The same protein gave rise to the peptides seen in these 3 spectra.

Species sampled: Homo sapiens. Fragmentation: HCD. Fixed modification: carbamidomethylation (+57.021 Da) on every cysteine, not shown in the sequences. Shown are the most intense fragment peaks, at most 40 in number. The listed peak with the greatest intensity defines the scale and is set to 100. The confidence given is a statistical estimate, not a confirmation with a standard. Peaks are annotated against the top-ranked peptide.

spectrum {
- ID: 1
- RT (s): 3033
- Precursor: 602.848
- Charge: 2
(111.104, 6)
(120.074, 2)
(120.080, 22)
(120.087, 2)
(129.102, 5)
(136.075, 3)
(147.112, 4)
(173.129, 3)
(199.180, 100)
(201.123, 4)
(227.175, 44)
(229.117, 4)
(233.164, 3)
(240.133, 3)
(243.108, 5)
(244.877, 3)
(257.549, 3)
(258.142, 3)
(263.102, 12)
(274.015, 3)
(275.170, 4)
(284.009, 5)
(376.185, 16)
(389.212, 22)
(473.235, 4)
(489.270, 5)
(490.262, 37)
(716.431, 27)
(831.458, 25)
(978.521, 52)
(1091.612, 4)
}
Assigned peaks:
  199.180 a2
  978.521 y8
  227.175 b2
  490.262 y4
  716.431 y6
  831.458 y7
  120.080 imm F
  389.212 y3
  376.185 LFD internal
  263.102 FD internal
  489.270 b4
  129.102 y1-H2O
  243.108 NQ internal
  473.235 y4-NH3
  1091.612 y9
  147.112 y1
  229.117 DI internal
  201.123 DI-CO internal
  275.170 y2
  258.142 y2-NH3
First choice: ILFDILTNQK
Confidence: 0.99

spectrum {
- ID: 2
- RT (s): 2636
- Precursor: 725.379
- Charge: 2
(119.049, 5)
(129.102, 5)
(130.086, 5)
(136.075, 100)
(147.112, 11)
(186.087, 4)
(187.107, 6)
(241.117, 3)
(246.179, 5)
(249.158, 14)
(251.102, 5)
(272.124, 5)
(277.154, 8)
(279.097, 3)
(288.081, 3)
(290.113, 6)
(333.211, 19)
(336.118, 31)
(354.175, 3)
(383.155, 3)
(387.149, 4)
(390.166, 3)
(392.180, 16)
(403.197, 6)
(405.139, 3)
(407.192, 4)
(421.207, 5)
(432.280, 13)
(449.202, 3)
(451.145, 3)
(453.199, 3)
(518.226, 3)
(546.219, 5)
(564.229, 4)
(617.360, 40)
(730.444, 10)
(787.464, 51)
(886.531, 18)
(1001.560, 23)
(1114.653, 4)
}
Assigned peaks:
  136.075 imm Y
  787.464 y8
  617.360 y6
  336.118 b3
  1001.560 y10
  333.211 y3
  886.531 y9
  392.180 DYL internal
  249.158 YL-CO internal
  432.280 y4
  147.112 y1
  730.444 y7
  277.154 YL internal
  187.107 VS internal
  246.179 y2
  130.086 y1-NH3
  272.124 DVG internal
  251.102 DY-CO internal
  546.219 b5-H2O
  129.102 y1-H2O
  421.207 a4
  564.229 b5
  186.087 GQ internal
  1114.653 y11
  449.202 b4
  279.097 DY internal
First choice: GDYLDVGIGQVSVK
Confidence: 0.99

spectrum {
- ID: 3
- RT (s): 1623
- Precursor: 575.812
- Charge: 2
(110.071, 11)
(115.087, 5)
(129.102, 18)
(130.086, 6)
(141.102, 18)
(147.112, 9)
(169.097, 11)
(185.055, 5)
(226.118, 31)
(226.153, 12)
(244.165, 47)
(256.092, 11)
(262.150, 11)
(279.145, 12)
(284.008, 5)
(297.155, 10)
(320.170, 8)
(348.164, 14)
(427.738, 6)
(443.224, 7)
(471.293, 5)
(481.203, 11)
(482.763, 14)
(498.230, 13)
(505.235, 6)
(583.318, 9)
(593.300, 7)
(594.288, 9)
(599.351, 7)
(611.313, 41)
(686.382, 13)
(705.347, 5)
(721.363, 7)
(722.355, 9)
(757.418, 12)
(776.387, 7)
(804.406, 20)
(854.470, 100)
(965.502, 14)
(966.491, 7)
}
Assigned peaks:
  854.470 y9
  244.165 y2
  226.118 PQ internal
  129.102 y1-H2O
  141.102 a2
  482.763 y10-H2O++
  965.502 y10-NH3
  686.382 y7
  498.230 PASGAN internal
  226.153 y2-H2O
  279.145 b3-H2O
  757.418 y8
  169.097 b2
  297.155 b3
  147.112 y1
  599.351 y6
  427.738 y9++
  130.086 y1-NH3
  471.293 y4
First choice: APQPASGANIPK
Confidence: 0.99

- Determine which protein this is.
  Triacylglycerol hydrolase DDHD2 (DDHD2, O94830).

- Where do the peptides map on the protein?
  ILFDILTNQK (356-365), APQPASGANIPK (454-465), GDYLDVGIGQVSVK (478-491).

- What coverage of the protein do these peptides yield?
  That is 36 of 711 residues, so 5%.